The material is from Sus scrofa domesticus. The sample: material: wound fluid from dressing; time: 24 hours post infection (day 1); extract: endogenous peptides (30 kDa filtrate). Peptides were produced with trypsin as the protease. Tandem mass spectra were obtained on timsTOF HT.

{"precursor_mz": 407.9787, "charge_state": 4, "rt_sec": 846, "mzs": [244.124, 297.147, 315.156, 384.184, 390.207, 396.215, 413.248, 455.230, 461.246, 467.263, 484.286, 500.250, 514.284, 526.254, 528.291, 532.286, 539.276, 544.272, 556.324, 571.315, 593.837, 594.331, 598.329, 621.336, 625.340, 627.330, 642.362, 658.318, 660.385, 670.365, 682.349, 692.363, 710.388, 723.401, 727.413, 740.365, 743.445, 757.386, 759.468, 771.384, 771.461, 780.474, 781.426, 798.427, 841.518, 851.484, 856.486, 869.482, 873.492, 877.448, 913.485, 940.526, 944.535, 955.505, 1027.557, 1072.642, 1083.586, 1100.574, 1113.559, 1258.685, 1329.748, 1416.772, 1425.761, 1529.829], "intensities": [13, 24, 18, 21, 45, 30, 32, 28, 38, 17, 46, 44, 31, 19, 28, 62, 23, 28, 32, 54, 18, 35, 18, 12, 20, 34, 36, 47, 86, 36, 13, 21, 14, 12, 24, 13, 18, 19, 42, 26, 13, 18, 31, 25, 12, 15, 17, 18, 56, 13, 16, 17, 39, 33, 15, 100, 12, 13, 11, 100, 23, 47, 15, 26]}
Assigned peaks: 390.207 is y3 +WGK, 461.246 is y4 +A, 532.286 is y5 +A, 660.385 is y6 +K, 873.492 is y8 +NV, 944.535 is y9 +A, 1072.642 is y10 +K, 594.331 is y11 2+ +D, 1258.685 is y12 +A, 1329.748 is y13 +A, 1416.772 is y14 +S, 1529.829 is y15 +L, 1425.761 is b14, 621.336 is y12-NH3 2+, 539.276 is b6-H2O, 413.248 is internal KANV
Leading candidate: VLSAADKANVKAAWGK (99%)
Modified residues: none | Formula: C73H121N21O21 | Theoretical neutral mass: 1627.9046 Da | Precursor error: -11.6 ppm | Explained intensity: 40% | Bond coverage: 13 of 15 | Order taken from the database: N9-V10, G15-K16